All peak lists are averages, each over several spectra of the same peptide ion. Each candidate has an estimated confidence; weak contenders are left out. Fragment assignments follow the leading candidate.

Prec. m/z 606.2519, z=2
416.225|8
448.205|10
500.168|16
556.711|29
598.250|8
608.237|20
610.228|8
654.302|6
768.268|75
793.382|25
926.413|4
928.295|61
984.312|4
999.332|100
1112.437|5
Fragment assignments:
999.332: y8
768.268: y6
928.295: y7
556.711: y9^2+
608.237: y5
500.168: y8^2+
448.205: y4
Sequences that fit:
- VLAC(cam)C(cam)C(cam)DASR | very high
Formula: C45H78N16O17S3
Calculated mass: 1210.4893 Da
Intensity explained: 82%
Order not shown by the fragments: D7-R10

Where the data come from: The sample is from Zea mays. The fragmentation method was CID.